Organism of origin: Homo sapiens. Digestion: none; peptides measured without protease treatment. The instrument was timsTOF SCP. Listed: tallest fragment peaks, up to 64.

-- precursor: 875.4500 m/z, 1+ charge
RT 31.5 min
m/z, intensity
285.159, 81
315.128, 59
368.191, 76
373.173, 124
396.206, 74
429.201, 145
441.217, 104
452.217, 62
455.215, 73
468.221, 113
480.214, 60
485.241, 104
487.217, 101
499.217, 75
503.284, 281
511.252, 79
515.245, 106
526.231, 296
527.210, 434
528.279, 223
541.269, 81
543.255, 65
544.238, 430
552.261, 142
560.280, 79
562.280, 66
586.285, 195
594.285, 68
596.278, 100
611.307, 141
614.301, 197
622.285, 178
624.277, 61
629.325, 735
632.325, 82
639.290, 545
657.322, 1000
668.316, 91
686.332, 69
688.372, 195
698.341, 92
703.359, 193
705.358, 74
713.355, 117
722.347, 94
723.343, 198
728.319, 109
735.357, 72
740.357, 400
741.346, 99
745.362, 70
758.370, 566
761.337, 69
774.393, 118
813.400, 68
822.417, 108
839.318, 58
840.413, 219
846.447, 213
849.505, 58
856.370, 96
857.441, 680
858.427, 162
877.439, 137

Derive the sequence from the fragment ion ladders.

The neutral mass is 874.443 Da for the 1+ precursor at m/z 875.4500.

For the y series, read from the C-terminus and start from water plus a proton (19.018):
y 503.284: +484.266 = a stretch that the mass alone does not identify
y 632.325: +129.041 = E
y 703.359: +71.034 = A
Gap between the last y ion and the whole peptide (MH+): 172.09 = a gap, perhaps A + T

The b ions, taken from the N-terminus, build up from a proton (1.007):
b 373.173: +372.166 = a gap consistent with W + W
b 487.217: +114.044 = N
b 544.238: +57.021 = G
b 657.322: +113.084 = L/I
b 758.370: +101.048 = T
From the last b ion to the whole peptide (MH+ - H2O): 99.07 = V

Sequence with mass gaps: <gap 172.09>AENGLTV. L stands for leucine or isoleucine, which have the same mass.

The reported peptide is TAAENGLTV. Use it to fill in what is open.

- TA: calculated 172.085, observed 172.09
The whole peptide comes to 874.440 Da, against 874.443 measured.

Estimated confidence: 99%
Identified fragments:
mz,ion
285.159,internal NGL
315.128,internal AEN
373.173,b4
487.217,b5
503.284,y5
526.231,b6-H2O
527.210,b6-NH3
544.238,b6
629.325,a7
632.325,y6
657.322,b7
686.332,y7-NH3
703.359,y7
740.357,b8-H2O
741.346,b8-NH3
758.370,b8
857.441,precursor-H2O
858.427,precursor-NH3